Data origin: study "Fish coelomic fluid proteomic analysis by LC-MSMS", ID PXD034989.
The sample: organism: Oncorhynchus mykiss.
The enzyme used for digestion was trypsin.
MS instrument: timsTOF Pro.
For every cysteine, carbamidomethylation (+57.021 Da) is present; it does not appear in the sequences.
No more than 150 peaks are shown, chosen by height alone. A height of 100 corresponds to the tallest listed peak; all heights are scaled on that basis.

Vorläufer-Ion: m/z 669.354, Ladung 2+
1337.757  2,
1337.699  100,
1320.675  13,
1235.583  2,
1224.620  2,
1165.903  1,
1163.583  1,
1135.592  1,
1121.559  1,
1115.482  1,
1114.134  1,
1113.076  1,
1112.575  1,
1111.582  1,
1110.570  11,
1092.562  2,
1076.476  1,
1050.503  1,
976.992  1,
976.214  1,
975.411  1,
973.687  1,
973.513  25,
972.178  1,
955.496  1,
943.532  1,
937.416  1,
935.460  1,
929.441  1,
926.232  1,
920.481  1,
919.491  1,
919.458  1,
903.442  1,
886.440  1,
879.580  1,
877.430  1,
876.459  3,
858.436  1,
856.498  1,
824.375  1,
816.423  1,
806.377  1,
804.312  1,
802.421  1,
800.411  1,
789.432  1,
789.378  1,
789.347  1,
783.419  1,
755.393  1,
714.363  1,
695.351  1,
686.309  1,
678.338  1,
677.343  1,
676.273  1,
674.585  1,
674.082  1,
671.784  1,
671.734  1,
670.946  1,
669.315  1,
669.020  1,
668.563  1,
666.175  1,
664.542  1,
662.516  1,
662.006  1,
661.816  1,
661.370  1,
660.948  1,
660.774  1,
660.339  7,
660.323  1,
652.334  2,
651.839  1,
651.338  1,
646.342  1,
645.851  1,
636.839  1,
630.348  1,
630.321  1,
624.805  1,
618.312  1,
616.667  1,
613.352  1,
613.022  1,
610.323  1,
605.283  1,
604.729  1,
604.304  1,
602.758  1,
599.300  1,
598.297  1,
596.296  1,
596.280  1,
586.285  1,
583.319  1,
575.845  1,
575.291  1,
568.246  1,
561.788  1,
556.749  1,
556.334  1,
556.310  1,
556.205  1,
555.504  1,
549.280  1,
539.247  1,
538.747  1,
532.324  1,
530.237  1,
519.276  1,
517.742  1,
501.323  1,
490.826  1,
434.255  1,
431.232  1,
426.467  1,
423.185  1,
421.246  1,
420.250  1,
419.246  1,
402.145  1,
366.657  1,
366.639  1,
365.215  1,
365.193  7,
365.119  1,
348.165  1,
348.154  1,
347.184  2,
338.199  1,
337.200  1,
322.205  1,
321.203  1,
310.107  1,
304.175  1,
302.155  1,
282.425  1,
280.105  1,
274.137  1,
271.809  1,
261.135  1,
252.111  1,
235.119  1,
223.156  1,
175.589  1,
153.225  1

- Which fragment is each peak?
  a3 337.200, b3-H2O 347.184, b3-NH3 348.165, b3 365.193, y3 419.246, y3 13C 420.250, y4 532.324, b5 549.280, y10-NH3 2+ 604.304, y5 661.370, b7-NH3 789.347, y6 789.432, b7 806.377, y7 876.459, b8 919.458, y8-H2O 955.496, y8 973.513, b9 1050.503, y9-H2O 1092.562, y9 1110.570, y9 13C 1111.582, a10 1135.592, b10 1163.583, y10 1224.620, prec 1337.699

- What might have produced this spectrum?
  LNHPSQELMLR
Estimated confidence: high